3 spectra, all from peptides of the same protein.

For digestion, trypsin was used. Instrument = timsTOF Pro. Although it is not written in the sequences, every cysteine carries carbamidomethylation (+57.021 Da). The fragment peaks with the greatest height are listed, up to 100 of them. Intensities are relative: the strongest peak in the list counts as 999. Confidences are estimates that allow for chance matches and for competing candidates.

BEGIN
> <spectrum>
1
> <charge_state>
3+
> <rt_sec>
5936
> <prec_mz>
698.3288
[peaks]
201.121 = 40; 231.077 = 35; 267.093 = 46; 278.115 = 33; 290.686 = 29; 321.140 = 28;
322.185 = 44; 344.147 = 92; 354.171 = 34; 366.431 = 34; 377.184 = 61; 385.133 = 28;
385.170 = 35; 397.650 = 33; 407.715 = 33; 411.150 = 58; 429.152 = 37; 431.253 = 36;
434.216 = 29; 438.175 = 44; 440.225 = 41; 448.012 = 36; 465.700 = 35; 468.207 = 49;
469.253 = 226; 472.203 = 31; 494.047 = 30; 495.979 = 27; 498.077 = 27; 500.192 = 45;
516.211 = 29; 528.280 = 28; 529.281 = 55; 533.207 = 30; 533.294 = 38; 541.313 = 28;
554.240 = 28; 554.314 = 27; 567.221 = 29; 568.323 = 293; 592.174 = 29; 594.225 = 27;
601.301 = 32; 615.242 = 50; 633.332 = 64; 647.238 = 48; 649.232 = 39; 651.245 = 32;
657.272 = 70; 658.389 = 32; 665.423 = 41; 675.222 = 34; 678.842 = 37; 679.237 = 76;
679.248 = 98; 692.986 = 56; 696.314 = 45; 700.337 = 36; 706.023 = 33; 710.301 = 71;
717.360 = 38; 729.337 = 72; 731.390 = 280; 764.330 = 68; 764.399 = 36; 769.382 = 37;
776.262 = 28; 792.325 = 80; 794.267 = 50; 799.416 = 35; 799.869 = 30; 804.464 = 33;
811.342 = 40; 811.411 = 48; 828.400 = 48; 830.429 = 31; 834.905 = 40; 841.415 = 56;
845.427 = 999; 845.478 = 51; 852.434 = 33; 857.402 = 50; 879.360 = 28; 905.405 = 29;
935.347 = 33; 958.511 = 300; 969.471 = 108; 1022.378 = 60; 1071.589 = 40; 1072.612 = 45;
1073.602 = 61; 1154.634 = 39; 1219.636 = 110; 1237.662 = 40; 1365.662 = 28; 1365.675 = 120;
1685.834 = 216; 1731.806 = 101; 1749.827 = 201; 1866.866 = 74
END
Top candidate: DLDPDTAM[Oxidation]M[Oxidation]LINYVFFR (99%)
Peak labels: {"a(2)+": 201.121, "internal NY": 278.115, "y(2)+": 322.185, "b(3)+": 344.147, "internal NYV": 377.184, "internal PDTA": 385.170, "y(3)+": 469.253, "y(4)+": 568.323, "y(9)-NH3++": 601.301, "b(6)+": 657.272, "internal PDTAM[Oxidation]M[Oxidation]": 679.237, "b(7)-H2O+": 710.301, "y(5)+": 731.390, "y(12)++": 769.382, "b(8)-CH4SO+": 811.342, "y(6)-NH3+": 828.400, "y(6)+": 845.427, "y(7)+": 958.511, "b(9)+": 1022.378, "y(8)+": 1071.589, "y(9)-CH4SO+": 1154.634, "y(10)+": 1365.675, "y(14)-CH4SO+": 1685.834, "y(14)-H2O+": 1731.806, "y(14)+": 1749.827}

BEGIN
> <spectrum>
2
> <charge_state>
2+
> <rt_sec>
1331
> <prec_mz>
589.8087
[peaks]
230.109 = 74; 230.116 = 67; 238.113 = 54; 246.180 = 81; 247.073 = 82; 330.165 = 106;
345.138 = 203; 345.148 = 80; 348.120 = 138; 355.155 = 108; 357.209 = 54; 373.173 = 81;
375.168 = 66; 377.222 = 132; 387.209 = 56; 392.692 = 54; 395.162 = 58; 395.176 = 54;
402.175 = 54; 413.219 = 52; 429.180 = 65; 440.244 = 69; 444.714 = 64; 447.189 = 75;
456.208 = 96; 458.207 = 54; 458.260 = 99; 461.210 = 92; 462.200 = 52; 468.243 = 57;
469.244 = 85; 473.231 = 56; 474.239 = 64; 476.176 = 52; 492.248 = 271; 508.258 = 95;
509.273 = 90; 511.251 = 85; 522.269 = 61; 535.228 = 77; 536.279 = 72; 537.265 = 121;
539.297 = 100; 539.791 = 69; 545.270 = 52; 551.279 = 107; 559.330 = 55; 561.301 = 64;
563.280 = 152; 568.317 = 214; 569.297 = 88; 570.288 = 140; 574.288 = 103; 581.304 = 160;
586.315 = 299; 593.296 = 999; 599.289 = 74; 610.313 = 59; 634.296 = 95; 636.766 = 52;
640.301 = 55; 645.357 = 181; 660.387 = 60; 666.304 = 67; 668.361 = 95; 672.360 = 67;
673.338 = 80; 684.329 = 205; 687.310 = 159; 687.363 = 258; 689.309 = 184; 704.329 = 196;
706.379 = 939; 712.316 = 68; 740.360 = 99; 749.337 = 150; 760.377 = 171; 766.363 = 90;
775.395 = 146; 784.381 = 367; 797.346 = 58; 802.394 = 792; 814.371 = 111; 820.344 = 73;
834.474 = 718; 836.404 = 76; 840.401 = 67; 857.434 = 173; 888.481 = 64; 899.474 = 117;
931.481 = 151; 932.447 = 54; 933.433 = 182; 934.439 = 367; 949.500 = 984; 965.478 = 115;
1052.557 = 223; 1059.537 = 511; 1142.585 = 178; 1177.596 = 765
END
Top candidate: TQDKITDMVK (99%)
Peak labels: {"b(2)+": 230.116, "y(2)+": 246.180, "internal DM": 247.073, "internal ITD": 330.165, "b(3)+": 345.138, "internal TDM": 348.120, "y(3)+": 377.222, "b(7)-H2O++": 392.692, "internal TDMV": 447.189, "b(4)-NH3+": 456.208, "b(8)-H2O++": 458.207, "internal DKIT": 458.260, "b(4)+": 473.231, "y(4)-H2O+": 474.239, "y(4)+": 492.248, "b(5)-H2O+": 568.317, "b(5)-NH3+": 569.297, "b(5)+": 586.315, "y(5)+": 593.296, "b(6)+": 687.363, "y(6)+": 706.379, "b(7)-H2O+": 784.381, "b(7)+": 802.394, "y(7)+": 834.474, "y(8)-H2O+": 931.481, "b(8)+": 933.433, "y(8)+": 949.500, "y(9)-H2O+": 1059.537}

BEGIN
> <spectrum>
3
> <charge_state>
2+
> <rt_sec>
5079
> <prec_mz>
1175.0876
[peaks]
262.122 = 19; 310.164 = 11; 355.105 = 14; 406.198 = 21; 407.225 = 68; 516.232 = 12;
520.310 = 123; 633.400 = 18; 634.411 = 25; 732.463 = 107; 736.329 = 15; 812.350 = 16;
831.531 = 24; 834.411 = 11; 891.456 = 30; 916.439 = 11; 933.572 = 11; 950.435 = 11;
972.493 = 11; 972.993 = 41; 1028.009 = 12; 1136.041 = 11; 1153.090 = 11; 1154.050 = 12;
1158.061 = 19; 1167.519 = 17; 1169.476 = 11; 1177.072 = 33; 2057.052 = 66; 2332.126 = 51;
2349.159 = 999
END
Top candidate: YELYQDQDNFTTVVILPYK (99%)
Peak labels: {"b(3)+": 406.198, "y(3)+": 407.225, "y(4)+": 520.310, "y(5)+": 633.400, "y(6)+": 732.463, "b(6)+": 812.350, "y(7)+": 831.531, "y(16)++": 972.493, "b(9)+": 1169.476, "y(17)+": 2057.052, "p+": 2349.159}

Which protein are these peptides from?
Alpha-1-antiproteinase-like protein (antiprot1, A0A8C7PFG9, Oncorhynchus mykiss).

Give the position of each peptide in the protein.
TQDKITDMVK (209-218), DLDPDTAMMLINYVFFR (219-235), YELYQDQDNFTTVVILPYK (271-289).

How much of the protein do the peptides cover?
The covered part amounts to 46 of 438 residues (11%).